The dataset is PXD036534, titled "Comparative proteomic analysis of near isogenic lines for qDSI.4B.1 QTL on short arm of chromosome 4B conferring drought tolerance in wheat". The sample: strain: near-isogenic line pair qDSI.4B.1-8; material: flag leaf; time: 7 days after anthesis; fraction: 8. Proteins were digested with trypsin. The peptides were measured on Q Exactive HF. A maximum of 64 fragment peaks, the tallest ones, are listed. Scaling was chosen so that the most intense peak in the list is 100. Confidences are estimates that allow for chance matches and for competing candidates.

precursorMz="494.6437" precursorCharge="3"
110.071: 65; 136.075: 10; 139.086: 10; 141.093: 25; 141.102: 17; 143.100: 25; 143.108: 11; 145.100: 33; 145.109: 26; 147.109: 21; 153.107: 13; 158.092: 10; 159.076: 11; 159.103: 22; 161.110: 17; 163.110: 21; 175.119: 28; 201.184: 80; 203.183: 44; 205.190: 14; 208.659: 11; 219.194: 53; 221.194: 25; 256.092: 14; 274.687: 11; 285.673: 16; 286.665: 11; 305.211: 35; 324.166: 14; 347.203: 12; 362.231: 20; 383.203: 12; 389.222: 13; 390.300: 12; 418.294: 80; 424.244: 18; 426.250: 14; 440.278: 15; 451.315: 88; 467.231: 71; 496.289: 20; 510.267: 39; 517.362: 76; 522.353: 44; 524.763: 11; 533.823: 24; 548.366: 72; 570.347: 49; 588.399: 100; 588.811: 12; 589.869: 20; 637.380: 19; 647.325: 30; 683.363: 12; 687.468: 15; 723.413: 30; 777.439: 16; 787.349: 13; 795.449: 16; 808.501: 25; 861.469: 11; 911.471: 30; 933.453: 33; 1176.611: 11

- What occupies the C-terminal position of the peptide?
  K = lysine.

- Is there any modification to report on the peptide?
  Yes. Present: an iTRAQ 8-plex tag on the N-terminus and an iTRAQ 8-plex tag on K9.

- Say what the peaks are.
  {"y1 +K[iTRAQ8plex]": 451.315, "y2 +A": 522.353, "y3 +D": 637.380, "y5 +GT": 795.449, "b1 +[iTRAQ8plex]-I": 418.294, "b2 +V": 517.362, "b3 +A": 588.399, "b4 +V": 687.468, "y5-H2O": 777.439, "y5-H2O^2+": 389.222, "a1": 390.300, "intact tag": 305.211}

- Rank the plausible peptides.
  [iTRAQ8plex]-IVAVGTDAK[iTRAQ8plex] (0.99)

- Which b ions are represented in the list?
  b1, b2, b3 and b4.

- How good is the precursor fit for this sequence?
  A theoretical m/z of 494.6431 puts the error at +1.2 ppm.

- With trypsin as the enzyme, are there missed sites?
  None were missed.